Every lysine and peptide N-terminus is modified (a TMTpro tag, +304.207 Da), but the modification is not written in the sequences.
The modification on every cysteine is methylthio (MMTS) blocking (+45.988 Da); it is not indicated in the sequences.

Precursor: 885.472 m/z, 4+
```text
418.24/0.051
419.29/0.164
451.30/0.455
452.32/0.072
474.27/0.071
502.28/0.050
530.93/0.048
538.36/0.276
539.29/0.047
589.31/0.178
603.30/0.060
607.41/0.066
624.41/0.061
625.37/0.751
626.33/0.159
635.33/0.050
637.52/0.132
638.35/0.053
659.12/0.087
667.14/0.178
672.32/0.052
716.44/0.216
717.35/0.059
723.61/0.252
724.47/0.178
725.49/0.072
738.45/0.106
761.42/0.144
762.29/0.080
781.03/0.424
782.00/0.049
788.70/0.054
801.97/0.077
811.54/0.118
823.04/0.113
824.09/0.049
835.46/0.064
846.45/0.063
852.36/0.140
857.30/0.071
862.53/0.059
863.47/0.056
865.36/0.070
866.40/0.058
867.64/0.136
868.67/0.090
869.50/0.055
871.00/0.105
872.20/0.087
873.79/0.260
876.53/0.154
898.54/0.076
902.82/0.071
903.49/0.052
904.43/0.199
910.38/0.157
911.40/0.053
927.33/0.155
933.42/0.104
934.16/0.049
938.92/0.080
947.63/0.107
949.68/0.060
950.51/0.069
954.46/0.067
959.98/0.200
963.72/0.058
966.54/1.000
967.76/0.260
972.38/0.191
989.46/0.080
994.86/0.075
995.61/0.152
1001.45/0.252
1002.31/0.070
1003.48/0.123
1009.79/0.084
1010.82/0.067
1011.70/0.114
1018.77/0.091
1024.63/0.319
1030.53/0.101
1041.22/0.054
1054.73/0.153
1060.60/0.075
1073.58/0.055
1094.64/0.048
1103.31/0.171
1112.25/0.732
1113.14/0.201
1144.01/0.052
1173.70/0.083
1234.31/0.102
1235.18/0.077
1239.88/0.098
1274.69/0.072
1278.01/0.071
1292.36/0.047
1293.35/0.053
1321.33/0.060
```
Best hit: NPSLPSKLDPFESSDPFSSSSVSSK [0.99]
Formula: C138[13C]21H251N31[15N]6O52
Calculated monoisotopic mass: 3537.8660 Da
Cleavages seen: 15 of 24
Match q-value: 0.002
From protein: Epidermal growth factor receptor substrate 15-like 1 (EPS15L1, Q9UBC2)
Residues: 695-719
Species: Homo sapiens
Precursor neutral mass: 3537.859 Da
Order taken from the database: P2-S3, P5-K7, P10-S14, P16-F17
Fragment matches:
625.37  y3
1112.25  b15²⁺
451.30  y1
781.03  b9²⁺
538.36  y2
723.61  b8²⁺
716.44  b4
724.47  y4
667.14  b7²⁺
419.29  b1
626.33  y3 isotope
1054.73  b14²⁺
811.54  y5
1234.31  b17²⁺
898.54  y6
725.49  y4 isotope
452.32  y1 isotope
607.41  y3-H2O
1321.33  b19²⁺
603.30  b3
717.35  b4 isotope
539.29  y2 isotope

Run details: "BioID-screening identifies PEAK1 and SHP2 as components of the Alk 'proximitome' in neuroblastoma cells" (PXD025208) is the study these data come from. Sample source (organism): Homo sapiens. The sample: strain: neuroblastoma cell line expressing inducible ALK-BirA*; material: cells; extract: streptavidin pull-down of biotinylated proteins. Digestion of the proteins employed trypsin. Fragmentation: CID; instrument: Orbitrap Fusion Lumos. MS2 resolution: low (0.5 m/z tolerance).